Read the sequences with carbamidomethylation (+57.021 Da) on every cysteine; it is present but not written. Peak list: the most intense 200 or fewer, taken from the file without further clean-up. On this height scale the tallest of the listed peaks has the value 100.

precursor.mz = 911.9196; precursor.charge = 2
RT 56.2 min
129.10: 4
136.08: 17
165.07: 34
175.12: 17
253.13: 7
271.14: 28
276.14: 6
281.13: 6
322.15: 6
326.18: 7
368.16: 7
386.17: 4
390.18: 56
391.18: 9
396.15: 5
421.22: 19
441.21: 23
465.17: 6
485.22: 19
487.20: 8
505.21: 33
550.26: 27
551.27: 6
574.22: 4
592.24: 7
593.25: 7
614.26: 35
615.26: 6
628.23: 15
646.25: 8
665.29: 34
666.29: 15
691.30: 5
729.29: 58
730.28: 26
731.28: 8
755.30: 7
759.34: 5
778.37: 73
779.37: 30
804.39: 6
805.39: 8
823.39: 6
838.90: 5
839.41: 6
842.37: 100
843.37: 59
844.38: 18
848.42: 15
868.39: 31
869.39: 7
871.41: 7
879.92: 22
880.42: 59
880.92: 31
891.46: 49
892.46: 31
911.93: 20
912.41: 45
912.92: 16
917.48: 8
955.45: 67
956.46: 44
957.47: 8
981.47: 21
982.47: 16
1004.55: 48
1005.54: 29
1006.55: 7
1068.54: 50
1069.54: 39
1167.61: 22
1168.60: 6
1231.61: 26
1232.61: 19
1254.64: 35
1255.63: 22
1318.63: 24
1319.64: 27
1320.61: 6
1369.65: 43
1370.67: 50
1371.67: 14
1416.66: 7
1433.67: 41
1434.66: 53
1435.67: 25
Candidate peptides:
1) M(ox)K(gg)DSYLILDEYM(ox)R	99%
Mods: oxidation on M1, a diglycine remnant of ubiquitin on K2 and oxidation on M12; Calculated mass: 1821.8277 Da; Precursor error: -1.7 ppm; Bonds covered: 11 of 12; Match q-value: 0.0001; Precursor neutral mass: 1821.825 Da; Stretches of unproven order: M1-K2
Assigned peaks: 175.12 is y1 +R | 322.15 is y2 +M(ox) | 485.22 is y3 +Y | 614.26 is y4 +E | 729.29 is y5 +D | 842.37 is y6 +L | 955.45 is y7 +I | 1068.54 is y8 +L | 1231.61 is y9 +Y | 1318.63 is y10 +S | 1433.67 is y11 +D | 390.18 is b2 +M(ox)K(gg) | 505.21 is b3 +D | 592.24 is b4 +S | 755.30 is b5 +Y | 868.39 is b6 +L | 981.47 is b7 +I | 421.22 is y3-CH4SO | 550.26 is y4-CH4SO | 665.29 is y5-CH4SO | 778.37 is y6-CH4SO | 891.46 is y7-CH4SO | 1004.55 is y8-CH4SO | 1167.61 is y9-CH4SO | 1254.64 is y10-CH4SO | 326.18 is b2-CH4SO | 441.21 is b3-CH4SO | 487.20 is b3-H2O | 574.22 is b4-H2O | 804.39 is b6-CH4SO | 917.48 is b7-CH4SO | 1320.61 is b10-H2O | 879.92 is prec-CH4SO 2+ | 911.93 is prec 2+ | 136.08 is imm Y | 391.18 is b2 isotope | 551.27 is y4-CH4SO isotope | 666.29 is y5-CH4SO isotope | 779.37 is y6-CH4SO isotope | 843.37 is y6 isotope | 844.38 is y6 2nd isotope | 869.39 is b6 isotope | 892.46 is y7-CH4SO isotope | 956.46 is y7 isotope | 957.47 is y7 2nd isotope | 982.47 is b7 isotope | 1005.54 is y8-CH4SO isotope | 1006.55 is y8-CH4SO 2nd isotope | 1069.54 is y8 isotope | 1168.60 is y9-CH4SO isotope | 1232.61 is y9 isotope | 1255.63 is y10-CH4SO isotope | 1319.64 is y10 isotope | 1434.66 is y11 isotope | 1435.67 is y11 2nd isotope

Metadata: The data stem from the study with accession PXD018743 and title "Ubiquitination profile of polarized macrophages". The origin of the sample is Mus musculus. Experimental condition: material: macrophages; treatment: lipopolysaccharide; extract: K-ε-GG ubiquitin remnant peptide enrichment. The sample was digested using trypsin. Data were collected with HCD fragmentation on Q Exactive.